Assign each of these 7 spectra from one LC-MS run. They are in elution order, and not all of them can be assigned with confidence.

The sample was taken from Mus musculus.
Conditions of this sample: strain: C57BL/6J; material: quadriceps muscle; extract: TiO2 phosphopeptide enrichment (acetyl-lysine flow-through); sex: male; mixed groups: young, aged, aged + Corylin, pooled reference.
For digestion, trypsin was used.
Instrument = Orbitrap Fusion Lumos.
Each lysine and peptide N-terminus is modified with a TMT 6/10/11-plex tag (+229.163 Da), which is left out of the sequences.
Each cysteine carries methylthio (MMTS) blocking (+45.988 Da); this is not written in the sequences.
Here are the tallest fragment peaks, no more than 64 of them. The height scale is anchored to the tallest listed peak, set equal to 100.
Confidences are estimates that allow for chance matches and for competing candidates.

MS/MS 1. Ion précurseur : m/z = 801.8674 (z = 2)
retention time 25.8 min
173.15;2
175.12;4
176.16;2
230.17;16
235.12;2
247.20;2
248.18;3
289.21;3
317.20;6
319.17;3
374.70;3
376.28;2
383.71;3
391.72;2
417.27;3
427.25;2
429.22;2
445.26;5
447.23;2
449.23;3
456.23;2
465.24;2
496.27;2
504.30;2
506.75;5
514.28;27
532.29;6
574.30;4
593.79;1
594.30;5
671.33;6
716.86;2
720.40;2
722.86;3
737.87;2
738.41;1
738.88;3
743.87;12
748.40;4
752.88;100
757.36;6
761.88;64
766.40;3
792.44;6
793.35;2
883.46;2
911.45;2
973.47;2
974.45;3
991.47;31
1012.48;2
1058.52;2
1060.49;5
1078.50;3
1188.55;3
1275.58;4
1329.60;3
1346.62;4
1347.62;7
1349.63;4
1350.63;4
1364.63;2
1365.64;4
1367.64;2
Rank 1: SQS(+79.97)PHYFQSGR
P(correct): 99%
Mods: phosphorylation on S3
Calculated mass: 1601.7191 Da
Intensity explained: 57%
Precursor neutral mass: 1601.720 Da
Stretches of unproven order: P4-H5, S9-G10
Peaks accounted for: {"175.12": "y1", "230.17": "tag ion", "235.12": "int PH", "289.21": "a1", "317.20": "b1", "319.17": "y3", "374.70": "b5-H3PO4^2", "417.27": "a2", "427.25": "b2-H2O", "429.22": "y4-H2O", "445.26": "b2", "447.23": "y4", "456.23": "b6-H3PO4^2", "514.28": "b3-H3PO4", "593.79": "b8-H3PO4^2", "594.30": "y5", "748.40": "b5-H3PO4", "752.88": "parent-H3PO4^2", "757.36": "y6", "793.35": "parent-NH3^2", "911.45": "b6-H3PO4", "973.47": "y8-H2O", "974.45": "y8-NH3", "991.47": "y8", "1058.52": "b7-H3PO4", "1060.49": "y9-H3PO4", "1188.55": "y10-H3PO4"}

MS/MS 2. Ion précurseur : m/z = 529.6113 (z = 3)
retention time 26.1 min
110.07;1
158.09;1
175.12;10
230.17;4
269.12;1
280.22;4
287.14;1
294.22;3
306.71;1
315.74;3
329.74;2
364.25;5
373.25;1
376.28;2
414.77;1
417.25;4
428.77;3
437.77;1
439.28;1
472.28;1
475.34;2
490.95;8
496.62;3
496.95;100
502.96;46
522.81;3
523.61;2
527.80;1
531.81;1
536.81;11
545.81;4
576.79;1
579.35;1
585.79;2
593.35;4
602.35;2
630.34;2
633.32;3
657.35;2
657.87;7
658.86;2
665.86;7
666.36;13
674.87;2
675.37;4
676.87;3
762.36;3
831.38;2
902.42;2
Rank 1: KAS(+79.97)ESELER
P(correct): 99%
Mods: phosphorylation on S3
Calculated mass: 1585.8118 Da
Intensity explained: 58%
Precursor neutral mass: 1585.812 Da
Stretches of unproven order: S5-E6, L7-E8
Peaks accounted for: {"158.09": "y1-NH3", "175.12": "y1", "230.17": "tag ion", "287.14": "y2-NH3", "294.22": "b1^2", "329.74": "b2^2", "364.25": "b3-H3PO4^2", "417.25": "y3", "428.77": "b4-H3PO4^2", "472.28": "b5-H3PO4^2", "496.95": "parent-H3PO4^3", "523.61": "parent-H2O^3", "536.81": "b6-H3PO4^2", "576.79": "b6-H2O^2", "585.79": "b6^2", "593.35": "b7-H3PO4^2", "633.32": "y5", "657.87": "b8-H3PO4^2", "762.36": "y6", "831.38": "y7-H3PO4", "902.42": "y8-H3PO4"}

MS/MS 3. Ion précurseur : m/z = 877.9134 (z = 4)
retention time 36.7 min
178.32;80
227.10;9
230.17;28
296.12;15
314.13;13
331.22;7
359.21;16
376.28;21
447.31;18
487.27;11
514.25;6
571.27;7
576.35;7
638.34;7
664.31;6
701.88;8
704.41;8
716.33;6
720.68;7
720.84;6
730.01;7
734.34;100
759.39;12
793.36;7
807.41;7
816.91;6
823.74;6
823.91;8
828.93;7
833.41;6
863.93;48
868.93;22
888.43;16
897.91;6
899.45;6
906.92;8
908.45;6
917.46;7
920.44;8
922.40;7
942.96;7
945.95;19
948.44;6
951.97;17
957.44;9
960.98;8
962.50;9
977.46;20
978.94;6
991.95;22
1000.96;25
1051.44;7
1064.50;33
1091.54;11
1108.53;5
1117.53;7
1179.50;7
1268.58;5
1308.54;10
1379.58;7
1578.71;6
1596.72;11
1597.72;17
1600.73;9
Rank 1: EDKS(+79.97)PSEESTTTTSPESISGSVPSSGSSGR
P(correct): 65%
Other possibilities: EDKSPS(+79.97)EESTTTTSPESISGSVPSSGSSGR, probability 15%
Positional isomers that this scan does not fully resolve.
Precursor neutral mass: 3507.624 Da
Peaks accounted for, taking the likeliest candidate: {"230.17": "tag ion", "296.12": "int PSE-H2O", "314.13": "int PSE", "331.22": "a1", "359.21": "b1", "514.25": "int PESIS", "716.33": "y8-H2O", "720.84": "b8^2", "734.34": "y8", "833.41": "y9", "906.92": "b12-H2O^2", "917.46": "b13-H3PO4^2", "920.44": "y10", "957.44": "b13-H2O^2", "960.98": "b14-H3PO4^2", "977.46": "y11", "1000.96": "b14-H2O^2", "1064.50": "y12"}

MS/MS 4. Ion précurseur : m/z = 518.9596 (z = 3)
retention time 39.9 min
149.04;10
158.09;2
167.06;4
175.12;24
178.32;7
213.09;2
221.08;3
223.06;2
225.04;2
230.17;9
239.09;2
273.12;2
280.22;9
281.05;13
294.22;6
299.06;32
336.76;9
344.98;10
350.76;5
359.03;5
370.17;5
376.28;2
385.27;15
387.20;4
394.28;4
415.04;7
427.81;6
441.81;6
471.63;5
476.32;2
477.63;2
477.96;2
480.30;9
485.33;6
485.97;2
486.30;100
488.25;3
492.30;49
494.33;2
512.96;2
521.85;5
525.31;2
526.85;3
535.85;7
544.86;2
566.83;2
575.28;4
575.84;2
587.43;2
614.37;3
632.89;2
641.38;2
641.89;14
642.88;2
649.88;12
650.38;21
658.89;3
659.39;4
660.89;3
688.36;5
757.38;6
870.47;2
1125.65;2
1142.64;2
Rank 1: KLS(+79.97)ISTPDR
P(correct): 99%
Mods: phosphorylation on S3
Calculated mass: 1553.8584 Da
Intensity explained: 47%
Precursor neutral mass: 1553.857 Da
Stretches of unproven order: P7-D8
Peaks accounted for: {"158.09": "y1-NH3", "175.12": "y1", "213.09": "int PD", "230.17": "tag ion", "273.12": "y2-NH3", "294.22": "b1^2", "350.76": "b2^2", "370.17": "y3-NH3", "385.27": "b3-H3PO4^2", "387.20": "y3", "441.81": "b4-H3PO4^2", "485.33": "b5-H3PO4^2", "486.30": "parent-H3PO4^3", "488.25": "y4", "512.96": "parent-H2O^3", "525.31": "b5-H2O^2", "535.85": "b6-H3PO4^2", "575.28": "y5", "575.84": "b6-H2O^2", "587.43": "b1", "641.89": "b8-H3PO4^2", "688.36": "y6", "757.38": "y7-H3PO4", "870.47": "y8-H3PO4"}

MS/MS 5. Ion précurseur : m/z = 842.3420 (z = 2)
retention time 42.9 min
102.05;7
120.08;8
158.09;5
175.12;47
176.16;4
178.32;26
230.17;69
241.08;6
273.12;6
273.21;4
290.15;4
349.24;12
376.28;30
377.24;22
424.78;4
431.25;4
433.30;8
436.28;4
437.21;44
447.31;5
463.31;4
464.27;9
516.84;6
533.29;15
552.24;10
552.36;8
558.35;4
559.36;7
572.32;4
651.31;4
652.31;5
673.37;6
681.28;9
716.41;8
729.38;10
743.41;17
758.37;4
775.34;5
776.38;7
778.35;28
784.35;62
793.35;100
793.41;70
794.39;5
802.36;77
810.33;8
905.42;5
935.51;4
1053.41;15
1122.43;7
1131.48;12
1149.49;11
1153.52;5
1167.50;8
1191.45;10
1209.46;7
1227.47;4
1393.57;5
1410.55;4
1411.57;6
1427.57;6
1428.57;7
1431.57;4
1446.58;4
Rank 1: FSS(+79.97)GGEEEDFDR
P(correct): 99%
Mods: phosphorylation on S3
Calculated mass: 1682.6664 Da
Intensity explained: 46%
Precursor neutral mass: 1682.669 Da
Stretches of unproven order: G4-E6
Peaks accounted for: {"102.05": "immonium E", "120.08": "immonium F", "158.09": "y1-NH3", "175.12": "y1", "230.17": "tag ion", "273.12": "y2-NH3", "290.15": "y2", "349.24": "a1", "377.24": "b1", "436.28": "a2", "437.21": "y3", "464.27": "b2", "533.29": "b3-H3PO4", "552.24": "y4", "681.28": "y5", "776.38": "b6-H3PO4", "793.35": "parent-H3PO4^2", "810.33": "y6", "905.42": "b7-H3PO4", "1053.41": "y9", "1122.43": "y10-H3PO4", "1149.49": "b9-H3PO4", "1209.46": "y11-H3PO4"}

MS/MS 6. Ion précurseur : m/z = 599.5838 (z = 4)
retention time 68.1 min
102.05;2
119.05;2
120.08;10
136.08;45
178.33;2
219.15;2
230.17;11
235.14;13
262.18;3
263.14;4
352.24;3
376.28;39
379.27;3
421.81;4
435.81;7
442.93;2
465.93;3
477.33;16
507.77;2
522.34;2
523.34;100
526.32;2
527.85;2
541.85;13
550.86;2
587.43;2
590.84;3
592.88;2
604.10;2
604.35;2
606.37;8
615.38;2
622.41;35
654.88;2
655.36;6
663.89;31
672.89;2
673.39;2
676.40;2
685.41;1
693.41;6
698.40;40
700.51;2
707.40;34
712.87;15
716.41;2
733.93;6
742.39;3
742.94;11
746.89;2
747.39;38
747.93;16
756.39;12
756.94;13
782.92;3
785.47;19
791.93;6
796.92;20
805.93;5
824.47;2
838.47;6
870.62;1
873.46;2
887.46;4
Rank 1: KLGLT(+79.97)EEDSVYVFK
P(correct): 99%
Mods: phosphorylation on T5
Calculated mass: 2394.3056 Da
Intensity explained: 79%
Precursor neutral mass: 2394.306 Da
Stretches of unproven order: none
Peaks accounted for: {"102.05": "immonium E", "120.08": "immonium F", "136.08": "immonium Y", "230.17": "tag ion", "235.14": "int VY-CO", "262.18": "y2^2", "263.14": "int VY", "376.28": "y1", "379.27": "b3^2", "435.81": "b4^2", "477.33": "b5-H3PO4^2", "523.34": "y2", "526.32": "b5^2", "541.85": "b6-H3PO4^2", "587.43": "b1", "590.84": "b6^2", "606.37": "b7-H3PO4^2", "622.41": "y3", "655.36": "b7^2", "663.89": "b8-H3PO4^2", "700.51": "b2", "707.40": "b9-H3PO4^2", "712.87": "b8^2", "747.39": "b9-H2O^2", "756.39": "b9^2", "756.94": "b10-H3PO4^2", "785.47": "y4", "796.92": "b10-H2O^2", "805.93": "b10^2", "838.47": "b11-H3PO4^2", "870.62": "b4", "887.46": "b11^2"}

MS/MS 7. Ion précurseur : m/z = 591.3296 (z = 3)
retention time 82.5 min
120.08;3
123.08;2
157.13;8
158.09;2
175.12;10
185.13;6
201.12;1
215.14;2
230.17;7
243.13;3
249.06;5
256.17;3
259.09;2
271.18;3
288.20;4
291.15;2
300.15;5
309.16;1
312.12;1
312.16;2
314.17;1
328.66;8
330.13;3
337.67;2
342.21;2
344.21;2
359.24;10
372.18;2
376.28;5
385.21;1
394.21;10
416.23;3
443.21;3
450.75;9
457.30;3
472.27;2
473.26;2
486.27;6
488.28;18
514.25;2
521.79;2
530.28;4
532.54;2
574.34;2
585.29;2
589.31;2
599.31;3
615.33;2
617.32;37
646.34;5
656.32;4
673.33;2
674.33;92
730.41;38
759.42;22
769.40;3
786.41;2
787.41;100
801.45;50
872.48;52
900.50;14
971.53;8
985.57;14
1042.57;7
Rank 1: GEGGSGLLAAIEEAIR
P(correct): 99%
Mods: only the fixed ones
Calculated mass: 1770.9679 Da
Intensity explained: 86%
Precursor neutral mass: 1770.967 Da
Stretches of unproven order: G1-E2, S5-G6
Peaks accounted for: {"157.13": "int LA-CO", "158.09": "y1-NH3", "175.12": "y1", "185.13": "int LA", "215.14": "int IE-CO", "230.17": "tag ion", "243.13": "int IE", "256.17": "int LAA", "259.09": "int EE", "271.18": "y2-NH3", "288.20": "y2", "312.12": "int EEA-H2O", "314.17": "int AIE", "330.13": "int EEA", "342.21": "y3-NH3", "359.24": "y3", "372.18": "int IEE", "385.21": "int AAIE", "416.23": "b2", "443.21": "int AIEE", "473.26": "b3", "488.28": "y4", "530.28": "b4", "599.31": "y5-H2O", "617.32": "y5", "646.34": "a6", "656.32": "b6-H2O", "674.33": "b6", "730.41": "y6", "759.42": "a7", "769.40": "b7-H2O", "787.41": "b7", "801.45": "y7", "872.48": "y8", "900.50": "b8", "971.53": "b9", "985.57": "y9", "1042.57": "b10"}